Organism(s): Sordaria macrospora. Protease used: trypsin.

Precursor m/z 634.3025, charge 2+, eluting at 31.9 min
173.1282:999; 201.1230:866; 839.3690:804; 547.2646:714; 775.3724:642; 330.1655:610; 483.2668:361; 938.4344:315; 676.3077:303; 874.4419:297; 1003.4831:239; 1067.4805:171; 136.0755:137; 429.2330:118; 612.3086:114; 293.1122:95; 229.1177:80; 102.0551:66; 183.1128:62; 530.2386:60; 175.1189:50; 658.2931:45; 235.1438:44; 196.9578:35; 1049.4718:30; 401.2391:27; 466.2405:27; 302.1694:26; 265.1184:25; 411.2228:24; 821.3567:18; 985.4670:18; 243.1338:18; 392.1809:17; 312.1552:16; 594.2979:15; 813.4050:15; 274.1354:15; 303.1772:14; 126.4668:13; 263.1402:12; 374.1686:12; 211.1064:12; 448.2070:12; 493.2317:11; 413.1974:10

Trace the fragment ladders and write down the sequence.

A precursor at m/z 634.3025 with charge 2+ means a neutral mass of 1266.590 Da.

Reading the y ions from the C-terminus, with water plus a proton (19.018) as the start:
y1 175.1189: +156.1011 = R
y2 303.1772: +128.0583 = Q
y4 547.2646: +244.0874 = a gap that may be D + E, or M(+15.99) + P (this step gives no order)
y5 676.3077: +129.0431 = E
y6 839.3690: +163.0613 = Y
y7 938.4344: +99.0654 = V
y8 1067.4805: +129.0461 = E
Last y ion to MH+: 200.12 = a gap that may be L/I + S, or T + V (this step gives no order)

b series, read from the N-terminus, starting from a proton (1.007):
b2 201.1230: +200.1157 = a gap that may be L/I + S, or T + V (this step gives no order)
b3 330.1655: +129.0425 = E
b4 429.2330: +99.0675 = V

Result: <200.1157>EVYE<244.0874>QR, incomplete where a mass is shown.

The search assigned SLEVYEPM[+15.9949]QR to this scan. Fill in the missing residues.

SL accounts for the 200.1157 gap (calc. 200.116).
PM[+15.9949] accounts for the 244.0874 gap (calc. 244.088).
The peptide's calculated mass is 1266.591 Da.

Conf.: 99%
Explained peaks: 175.1189: y1, 303.1772: y2, 547.2646: y4, 676.3077: y5, 839.3690: y6, 938.4344: y7, 1067.4805: y8, 201.1230: b2, 330.1655: b3, 429.2330: b4, 483.2668: y4-CH4SO, 530.2386: y4-NH3, 612.3086: y5-CH4SO, 658.2931: y5-H2O, 775.3724: y6-CH4SO, 821.3567: y6-H2O, 874.4419: y7-CH4SO, 1003.4831: y8-CH4SO, 1049.4718: y8-H2O, 183.1128: b2-H2O, 312.1552: b3-H2O, 411.2228: b4-H2O, 173.1282: a2, 302.1694: a3, 401.2391: a4, 211.1064: internal EV-H2O, 229.1177: internal EV, 235.1438: internal VY-CO, 243.1338: internal LE, 263.1402: internal VY, 265.1184: internal YE-CO, 293.1122: internal YE, 374.1686: internal EVY-H2O, 392.1809: internal EVY, 102.0551: imm E, 136.0755: imm Y